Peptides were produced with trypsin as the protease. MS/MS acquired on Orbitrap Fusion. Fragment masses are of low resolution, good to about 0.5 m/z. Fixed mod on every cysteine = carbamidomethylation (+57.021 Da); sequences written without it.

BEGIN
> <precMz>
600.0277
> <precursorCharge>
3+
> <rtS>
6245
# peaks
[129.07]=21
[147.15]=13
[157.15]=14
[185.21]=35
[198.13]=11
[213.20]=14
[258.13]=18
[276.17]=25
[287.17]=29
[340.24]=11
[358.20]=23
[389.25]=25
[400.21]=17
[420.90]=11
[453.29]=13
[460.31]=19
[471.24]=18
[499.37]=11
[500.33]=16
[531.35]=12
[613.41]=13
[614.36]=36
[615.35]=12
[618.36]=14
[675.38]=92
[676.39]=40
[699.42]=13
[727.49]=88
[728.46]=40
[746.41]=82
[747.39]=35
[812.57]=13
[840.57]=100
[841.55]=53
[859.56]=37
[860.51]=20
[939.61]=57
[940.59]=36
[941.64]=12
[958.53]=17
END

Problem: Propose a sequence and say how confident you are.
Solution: KVSLADLIVLAGSAAIEK
Chance of being right: 0.99

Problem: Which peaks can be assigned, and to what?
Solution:
840.57 → b(8)
675.38 → y(7)
727.49 → b(7)
746.41 → y(8)
939.61 → b(9)
841.55 → b(8) iso1
676.39 → y(7) iso1
728.46 → b(7) iso1
859.56 → y(9)
940.59 → b(9) iso1
614.36 → b(6)
747.39 → y(8) iso1
287.17 → a(3)
389.25 → y(3)
276.17 → y(2)
129.07 → y(1)-18
860.51 → y(9) iso1
460.31 → y(4)
258.13 → y(2)-18
958.53 → y(10)
618.36 → y(6)
699.42 → a(7)
812.57 → a(8)
147.15 → y(1)
531.35 → y(5)
615.35 → b(6) iso1
499.37 → b(5)
420.90 → b(8)^2

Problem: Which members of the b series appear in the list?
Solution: b5, b6, b7, b8 and b9.

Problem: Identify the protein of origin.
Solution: Catalase-peroxidase 2 (katG2, A0QXX7), residues 544 to 561.